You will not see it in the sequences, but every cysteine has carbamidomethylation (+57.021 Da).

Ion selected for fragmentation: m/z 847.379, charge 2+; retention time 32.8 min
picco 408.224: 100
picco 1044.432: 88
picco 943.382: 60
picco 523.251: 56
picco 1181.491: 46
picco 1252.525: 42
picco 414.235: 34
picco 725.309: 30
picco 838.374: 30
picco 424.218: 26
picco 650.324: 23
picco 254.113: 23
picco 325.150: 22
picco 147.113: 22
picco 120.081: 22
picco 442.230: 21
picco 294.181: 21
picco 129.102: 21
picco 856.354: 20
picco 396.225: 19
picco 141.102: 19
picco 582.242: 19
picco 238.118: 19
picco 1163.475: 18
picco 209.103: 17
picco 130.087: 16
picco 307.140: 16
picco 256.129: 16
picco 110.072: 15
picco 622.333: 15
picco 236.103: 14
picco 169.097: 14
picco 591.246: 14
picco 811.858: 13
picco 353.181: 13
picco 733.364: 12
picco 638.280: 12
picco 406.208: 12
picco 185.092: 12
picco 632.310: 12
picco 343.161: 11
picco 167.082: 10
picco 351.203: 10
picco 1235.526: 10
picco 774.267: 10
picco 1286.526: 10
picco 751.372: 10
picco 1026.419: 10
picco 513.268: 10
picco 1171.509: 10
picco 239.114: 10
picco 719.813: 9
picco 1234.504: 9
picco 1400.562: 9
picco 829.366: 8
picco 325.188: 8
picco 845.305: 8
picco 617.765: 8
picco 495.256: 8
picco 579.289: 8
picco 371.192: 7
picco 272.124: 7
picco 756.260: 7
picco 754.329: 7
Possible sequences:
- APSSVAHTSMSDN[Deamidated]GGFK: very high
Chemical formula: C70H108N20O27S | Theoretical neutral mass: 1692.7413 Da | Backbone bonds with an ion: 16 of 16 | Stretches of unproven order: none
Marked peaks: 408.224 = y4; 1044.432 = y10; 943.382 = y9; 523.251 = y5; 1181.491 = y11; 1252.525 = y12; 414.235 = a5; 725.309 = y7; 838.374 = p-H2O^2; 424.218 = b5-H2O; 650.324 = b7; 254.113 = internal-PSS-H2O; 325.150 = b4-H2O; 147.113 = y1; 120.081 = imm. F; 442.230 = b5; 294.181 = y2; 129.102 = y1-H2O; 856.354 = y8; 141.102 = a2; 582.242 = y11-H2O^2; 238.118 = b3-H2O; 1163.475 = y11-H2O; 209.103 = internal-AH; 130.087 = y1-NH3; 256.129 = b3; 110.072 = imm. H; 622.333 = a7; 169.097 = b2; 591.246 = y11^2; 811.858 = y16^2; 733.364 = b8-H2O; 638.280 = y6; 185.092 = internal-PS; 632.310 = b7-H2O; 343.161 = b4; 167.082 = internal-PS-H2O; 351.203 = y3; 1286.526 = b13; 751.372 = b8; 1026.419 = y10-H2O; 513.268 = b6; 1171.509 = b12; 239.114 = internal-HT; 719.813 = y14^2; 1234.504 = y12-H2O; 1400.562 = b15; 617.765 = y12-H2O^2; 495.256 = b6-H2O; 579.289 = internal-PSSVAH; 371.192 = internal-PSSV; 272.124 = internal-PSS; 754.329 = y15-H2O^2

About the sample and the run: Material from Homo sapiens was analysed. The protease here was trypsin. Method used for fragmentation: HCD.